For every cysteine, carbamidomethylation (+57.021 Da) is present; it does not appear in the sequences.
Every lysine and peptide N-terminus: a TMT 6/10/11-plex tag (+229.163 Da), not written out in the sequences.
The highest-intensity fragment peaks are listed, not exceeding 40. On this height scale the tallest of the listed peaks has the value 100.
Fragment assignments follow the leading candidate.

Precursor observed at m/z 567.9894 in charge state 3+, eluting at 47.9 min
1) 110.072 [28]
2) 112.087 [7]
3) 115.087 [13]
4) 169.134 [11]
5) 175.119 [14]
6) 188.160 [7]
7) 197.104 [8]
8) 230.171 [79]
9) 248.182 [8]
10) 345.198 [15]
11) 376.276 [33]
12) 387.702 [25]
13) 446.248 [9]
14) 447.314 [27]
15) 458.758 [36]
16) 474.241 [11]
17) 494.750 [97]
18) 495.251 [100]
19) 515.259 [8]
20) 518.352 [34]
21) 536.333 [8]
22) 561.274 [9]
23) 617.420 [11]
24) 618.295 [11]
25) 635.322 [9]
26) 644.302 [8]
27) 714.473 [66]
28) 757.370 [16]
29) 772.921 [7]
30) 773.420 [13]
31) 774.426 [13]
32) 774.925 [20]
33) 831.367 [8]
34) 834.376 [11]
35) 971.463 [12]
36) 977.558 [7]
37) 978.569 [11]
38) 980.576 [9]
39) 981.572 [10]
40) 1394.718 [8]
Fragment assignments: y1 +K at 376.28; y2 +A at 447.31; y3 +A at 518.35; y4 +V at 617.42; y5 +P at 714.47; b1 +D at 345.20; b2 +E at 474.24; b3 +S at 561.27; b4 +G at 618.30; b5++ +R at 387.70; b7++ +VD at 494.75; b5-NH3 at 757.37; b7-NH3 at 971.46; a2 at 446.25; imm(R-NH3) at 112.09; cleaved tag at 230.17; b7++ isotope at 495.25
ID: DESGRVDPVAAK
Chance of being right: 0.99
Molecular formula: C67[13C]8H126N18[15N]2O24
Monoisotopic mass: 1700.9463 Da
Mass error: +0.0 ppm
Explained intensity: 67%
Backbone bonds with an ion: 10 of 11
Protein match: Annexin B11 (AnxB11, Q9VXG4)
Protein positions: 351-362
Species: Drosophila melanogaster
Measured neutral mass: 1700.946 Da

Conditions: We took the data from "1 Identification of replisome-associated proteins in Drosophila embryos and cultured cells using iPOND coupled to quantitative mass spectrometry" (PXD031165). Material from Drosophila melanogaster was analysed. Sample details: extract: iPOND streptavidin pull-down of EdU-labelled nascent chromatin; multiplexed conditions: EdU pulse and thymidine chase replicates. The proteins underwent trypsin digestion. Dissociation method: HCD.